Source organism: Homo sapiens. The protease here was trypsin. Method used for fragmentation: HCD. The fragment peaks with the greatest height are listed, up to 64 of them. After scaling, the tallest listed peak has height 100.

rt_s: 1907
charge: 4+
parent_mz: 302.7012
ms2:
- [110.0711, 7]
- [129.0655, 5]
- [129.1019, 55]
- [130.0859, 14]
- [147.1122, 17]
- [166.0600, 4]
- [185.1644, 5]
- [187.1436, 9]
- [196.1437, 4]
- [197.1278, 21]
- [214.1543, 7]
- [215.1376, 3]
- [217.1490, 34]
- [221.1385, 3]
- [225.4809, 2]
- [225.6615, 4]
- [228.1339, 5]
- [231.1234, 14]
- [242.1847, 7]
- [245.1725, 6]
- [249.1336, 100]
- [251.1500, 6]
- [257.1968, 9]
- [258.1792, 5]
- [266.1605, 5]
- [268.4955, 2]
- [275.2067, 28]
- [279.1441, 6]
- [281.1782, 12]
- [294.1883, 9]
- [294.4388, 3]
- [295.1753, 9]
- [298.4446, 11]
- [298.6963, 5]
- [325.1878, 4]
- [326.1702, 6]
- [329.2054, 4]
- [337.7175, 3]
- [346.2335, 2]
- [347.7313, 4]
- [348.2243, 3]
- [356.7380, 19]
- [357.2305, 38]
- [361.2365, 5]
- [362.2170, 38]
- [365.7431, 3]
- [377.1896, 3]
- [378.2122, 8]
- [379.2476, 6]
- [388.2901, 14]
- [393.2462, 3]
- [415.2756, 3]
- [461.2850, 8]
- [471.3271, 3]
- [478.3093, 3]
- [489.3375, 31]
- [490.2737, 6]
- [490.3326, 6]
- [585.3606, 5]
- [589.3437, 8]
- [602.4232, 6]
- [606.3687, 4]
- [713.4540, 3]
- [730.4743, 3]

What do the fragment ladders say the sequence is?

Precursor neutral mass is 1206.776 Da (m/z 302.7012, charge state 4+).

y ladder, starting at 19.018 for water plus a proton, read from the C-terminus:
y1 147.1122: +128.0944 = K
y2 275.2067: +128.0945 = K
y3 388.2901: +113.0834 = L/I
y4 489.3375: +101.0474 = T
y5 602.4232: +113.0857 = L/I
y6 730.4743: +128.0511 = Q
From the end of the y ladder to the whole peptide (MH+): 477.31 = an unassigned stretch

b-ion ladder, read starting at the N-terminus, from a single proton (1.007):
b2 266.1605: +265.1532 = a gap that may be H + K (this step gives no order)
b3 379.2476: +113.0871 = L/I
b4 478.3093: +99.0617 = V
b5 606.3687: +128.0594 = Q

Together the steps give {265.1532}LVQLTLKK, with each open stretch written as its mass. I and L are not distinguished.

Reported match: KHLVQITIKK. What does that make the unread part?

265.1532 Da is KH, whose residues add up to 265.154.
Peptide mass: 1206.781 Da (calculated).

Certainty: 0.99
Peak assignments: 110.0711 is imm. H, 129.1019 is y(1)-H2O, 130.0859 is y(1)-NH3, 147.1122 is y(1), 187.1436 is internal IT-CO, 197.1278 is internal IT-H2O, 215.1376 is internal IT, 228.1339 is internal VQ, 242.1847 is internal IK, 245.1725 is y(4)^2, 249.1336 is b(2)-NH3, 251.1500 is internal HL, 257.1968 is y(2)-H2O, 258.1792 is y(2)-NH3, 266.1605 is b(2), 275.2067 is y(2), 295.1753 is b(5)-NH3^2, 298.4446 is parent-NH3^4, 298.6963 is parent-NH3^4 M+1, 356.7380 is y(6)-H2O^2, 357.2305 is y(6)-NH3^2, 361.2365 is b(3)-H2O, 362.2170 is b(3)-NH3, 365.7431 is y(6)^2, 379.2476 is b(3), 388.2901 is y(3), 415.2756 is y(7)^2, 461.2850 is b(4)-NH3, 471.3271 is y(4)-H2O, 478.3093 is b(4), 489.3375 is y(4), 589.3437 is b(5)-NH3, 602.4232 is y(5), 606.3687 is b(5), 713.4540 is y(6)-NH3, 730.4743 is y(6)